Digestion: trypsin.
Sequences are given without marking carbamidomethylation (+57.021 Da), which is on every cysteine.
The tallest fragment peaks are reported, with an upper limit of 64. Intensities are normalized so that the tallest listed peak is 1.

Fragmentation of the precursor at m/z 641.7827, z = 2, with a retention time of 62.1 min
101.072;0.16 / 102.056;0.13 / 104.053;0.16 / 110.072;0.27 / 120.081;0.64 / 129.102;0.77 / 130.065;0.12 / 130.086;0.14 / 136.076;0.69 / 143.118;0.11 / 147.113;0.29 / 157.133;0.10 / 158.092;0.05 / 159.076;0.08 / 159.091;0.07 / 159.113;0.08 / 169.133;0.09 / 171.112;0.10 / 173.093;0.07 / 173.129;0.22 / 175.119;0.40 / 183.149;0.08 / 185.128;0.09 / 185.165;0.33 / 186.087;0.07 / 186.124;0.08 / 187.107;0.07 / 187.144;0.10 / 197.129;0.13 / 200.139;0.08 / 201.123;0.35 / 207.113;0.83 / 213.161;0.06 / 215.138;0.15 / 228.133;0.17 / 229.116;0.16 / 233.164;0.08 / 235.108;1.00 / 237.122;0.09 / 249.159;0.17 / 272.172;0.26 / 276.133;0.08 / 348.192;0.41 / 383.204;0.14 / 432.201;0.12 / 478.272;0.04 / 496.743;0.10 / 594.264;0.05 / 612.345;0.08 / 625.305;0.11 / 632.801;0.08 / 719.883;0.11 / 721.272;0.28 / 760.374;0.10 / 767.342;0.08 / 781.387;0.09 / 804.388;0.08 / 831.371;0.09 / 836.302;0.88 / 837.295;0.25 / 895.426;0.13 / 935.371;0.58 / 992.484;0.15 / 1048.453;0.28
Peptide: SFLVDCECPR - confident
Modified residues: only the fixed ones | Formula: C53H83N15O18S2 | Calculated mass: 1281.5482 Da | Mass error: +2.1 ppm | Backbone bonds with an ion: 7 of 9 | Order not fixed by the main ion series: S1-F2, C6-E7
Assigned peaks: imm(E) 102.056, imm(F) 120.081, y1-NH3 158.092, y1 175.119, internal LV-CO 185.165, a2 207.113, internal LV 213.161, b2 235.108, y2 272.172, b3 348.192, y3 432.201, y5 721.272, y6 836.302, y7 935.371, y8 1048.453